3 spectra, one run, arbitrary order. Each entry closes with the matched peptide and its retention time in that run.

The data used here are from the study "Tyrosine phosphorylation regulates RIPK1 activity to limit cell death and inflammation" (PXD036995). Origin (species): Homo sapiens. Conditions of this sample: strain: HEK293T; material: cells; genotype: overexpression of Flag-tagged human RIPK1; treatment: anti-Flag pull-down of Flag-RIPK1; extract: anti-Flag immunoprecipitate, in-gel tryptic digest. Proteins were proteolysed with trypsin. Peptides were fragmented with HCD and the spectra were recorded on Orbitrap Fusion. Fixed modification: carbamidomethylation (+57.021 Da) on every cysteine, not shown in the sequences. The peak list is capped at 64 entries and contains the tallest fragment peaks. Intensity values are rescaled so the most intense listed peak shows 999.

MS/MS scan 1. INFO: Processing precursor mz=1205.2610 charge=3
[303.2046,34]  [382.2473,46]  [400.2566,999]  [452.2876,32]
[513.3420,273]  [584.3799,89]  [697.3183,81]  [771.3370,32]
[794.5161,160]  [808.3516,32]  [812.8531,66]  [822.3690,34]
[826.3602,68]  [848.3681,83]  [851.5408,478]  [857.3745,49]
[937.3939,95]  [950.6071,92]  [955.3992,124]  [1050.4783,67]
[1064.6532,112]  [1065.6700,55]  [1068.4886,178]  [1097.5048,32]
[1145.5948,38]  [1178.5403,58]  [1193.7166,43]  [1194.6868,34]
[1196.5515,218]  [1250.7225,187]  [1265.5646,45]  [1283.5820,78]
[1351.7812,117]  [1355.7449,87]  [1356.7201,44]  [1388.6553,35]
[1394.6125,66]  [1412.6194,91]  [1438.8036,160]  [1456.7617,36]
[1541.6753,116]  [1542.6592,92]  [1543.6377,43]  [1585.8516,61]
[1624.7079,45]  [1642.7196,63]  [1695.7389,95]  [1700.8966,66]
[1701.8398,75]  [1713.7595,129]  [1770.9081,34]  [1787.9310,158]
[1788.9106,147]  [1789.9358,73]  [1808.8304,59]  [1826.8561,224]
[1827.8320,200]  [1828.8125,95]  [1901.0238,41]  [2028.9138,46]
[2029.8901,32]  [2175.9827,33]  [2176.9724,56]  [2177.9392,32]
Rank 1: EETSHIEELQSEETAISDFSTGENVGPLALPVGK (prob. 0.99)
Ions assigned:
- 303.2046: y3
- 382.2473: y4-H2O
- 400.2566: y4
- 513.3420: y5
- 584.3799: y6
- 697.3183: b6
- 771.3370: b13 2+
- 794.5161: y8
- 808.3516: b7-H2O
- 812.8531: b14-H2O 2+
- 826.3602: b7
- 848.3681: b15-H2O 2+
- 851.5408: y9
- 857.3745: b15 2+
- 937.3939: b8-H2O
- 950.6071: y10
- 955.3992: b8
- 1050.4783: b9-H2O
- 1064.6532: y11
- 1068.4886: b9
- 1178.5403: b10-H2O
- 1193.7166: y12
- 1196.5515: b10
- 1250.7225: y13
- 1265.5646: b11-H2O
- 1283.5820: b11
- 1351.7812: y14
- 1394.6125: b12-H2O
- 1412.6194: b12
- 1438.8036: y15
- 1541.6753: b13
- 1585.8516: y16
- 1624.7079: b14-H2O
- 1642.7196: b14
- 1695.7389: b15-H2O
- 1700.8966: y17
- 1713.7595: b15
- 1770.9081: y18-NH3
- 1787.9310: y18
- 1808.8304: b16-H2O
- 1826.8561: b16
- 1901.0238: y19
- 2028.9138: b18
- 2175.9827: b19
- 2176.9724: b19 isotope
Elution time: 90.5 minutes

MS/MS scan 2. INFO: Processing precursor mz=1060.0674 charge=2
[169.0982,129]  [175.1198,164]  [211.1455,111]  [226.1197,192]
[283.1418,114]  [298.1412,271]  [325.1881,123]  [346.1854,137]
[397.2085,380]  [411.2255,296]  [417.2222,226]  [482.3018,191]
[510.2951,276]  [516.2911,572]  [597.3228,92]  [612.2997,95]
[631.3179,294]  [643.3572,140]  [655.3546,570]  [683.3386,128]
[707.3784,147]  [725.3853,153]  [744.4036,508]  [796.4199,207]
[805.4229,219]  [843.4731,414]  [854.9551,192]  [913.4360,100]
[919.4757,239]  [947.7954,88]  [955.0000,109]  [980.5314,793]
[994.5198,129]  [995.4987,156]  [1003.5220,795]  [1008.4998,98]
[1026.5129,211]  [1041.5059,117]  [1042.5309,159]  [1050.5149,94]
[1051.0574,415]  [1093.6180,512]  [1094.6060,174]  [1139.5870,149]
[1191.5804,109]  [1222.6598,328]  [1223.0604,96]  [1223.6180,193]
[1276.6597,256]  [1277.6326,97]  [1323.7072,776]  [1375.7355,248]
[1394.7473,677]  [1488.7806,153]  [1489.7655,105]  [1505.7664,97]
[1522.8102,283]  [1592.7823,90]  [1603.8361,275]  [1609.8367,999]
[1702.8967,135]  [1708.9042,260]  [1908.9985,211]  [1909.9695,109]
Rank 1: IPAEVSQATELHVLDVAGNR (prob. 0.99)
Ions assigned:
- 169.0982: int(PA)
- 175.1198: y1
- 211.1455: b2
- 298.1412: int(PAE)
- 346.1854: y3
- 397.2085: int(PAEV)
- 411.2255: b4
- 417.2222: y4
- 482.3018: a5
- 510.2951: b5
- 516.2911: y5
- 597.3228: b6
- 612.2997: int(PAEVSQ)
- 631.3179: y6
- 707.3784: b7-H2O
- 725.3853: b7
- 744.4036: y7
- 796.4199: b8
- 805.4229: y15 2+
- 843.4731: y8
- 854.9551: y16 2+
- 919.4757: y17 2+
- 955.0000: y18 2+
- 980.5314: y9
- 994.5198: y19-H2O 2+
- 1003.5220: y19 2+
- 1008.4998: b10-H2O
- 1026.5129: b10
- 1051.0574: precursor-H2O 2+
- 1093.6180: y10
- 1222.6598: y11
- 1276.6597: b12
- 1323.7072: y12
- 1375.7355: b13
- 1394.7473: y13
- 1505.7664: y14-NH3
- 1522.8102: y14
- 1603.8361: b15
- 1609.8367: y15
- 1702.8967: b16
- 1708.9042: y16
- 1908.9985: y18
Elution time: 63.3 minutes

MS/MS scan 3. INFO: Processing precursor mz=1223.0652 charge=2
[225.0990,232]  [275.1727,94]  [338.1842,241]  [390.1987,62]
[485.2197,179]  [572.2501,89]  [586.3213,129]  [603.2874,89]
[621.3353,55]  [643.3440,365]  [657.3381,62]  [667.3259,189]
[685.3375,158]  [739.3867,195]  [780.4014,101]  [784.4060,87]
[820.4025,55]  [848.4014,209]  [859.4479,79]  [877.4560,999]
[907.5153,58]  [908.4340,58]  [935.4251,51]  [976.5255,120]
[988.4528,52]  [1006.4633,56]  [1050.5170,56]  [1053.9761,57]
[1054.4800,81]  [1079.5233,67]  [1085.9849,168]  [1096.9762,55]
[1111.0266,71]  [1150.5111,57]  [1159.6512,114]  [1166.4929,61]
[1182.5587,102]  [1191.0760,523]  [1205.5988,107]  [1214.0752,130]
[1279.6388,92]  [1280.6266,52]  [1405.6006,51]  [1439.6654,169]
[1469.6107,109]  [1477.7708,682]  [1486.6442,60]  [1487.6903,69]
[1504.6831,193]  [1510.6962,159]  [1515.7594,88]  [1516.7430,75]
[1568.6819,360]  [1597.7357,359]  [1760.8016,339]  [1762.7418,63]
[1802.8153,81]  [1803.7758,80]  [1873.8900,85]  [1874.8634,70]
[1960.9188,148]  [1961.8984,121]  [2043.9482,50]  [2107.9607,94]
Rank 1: SHLM(ox)SLYSACSSEVPHGPVDQK (prob. 0.99)
Ions assigned:
- 225.0990: b2
- 275.1727: y2
- 338.1842: b3
- 390.1987: y3
- 485.2197: b4
- 572.2501: b5
- 586.3213: y5
- 603.2874: int(PHGPVD)
- 621.3353: b6-CH4SO
- 643.3440: y6
- 657.3381: a6
- 667.3259: b6-H2O
- 685.3375: b6
- 780.4014: y7
- 784.4060: b7-CH4SO
- 820.4025: a7
- 848.4014: b7
- 859.4479: y8-H2O
- 877.4560: y8
- 935.4251: b8
- 976.5255: y9
- 988.4528: b9-H2O
- 1006.4633: b9
- 1054.4800: y19 2+
- 1085.9849: b20 2+
- 1111.0266: y20 2+
- 1166.4929: b10
- 1191.0760: precursor-CH4SO 2+
- 1279.6388: y12
- 1439.6654: y13
- 1469.6107: b13
- 1504.6831: b14-CH4SO
- 1510.6962: y14
- 1568.6819: b14
- 1597.7357: y15
- 1760.8016: y16
- 1873.8900: y17
- 1960.9188: y18
- 2043.9482: y19-CH4SO
- 2107.9607: y19
Elution time: 39.4 minutes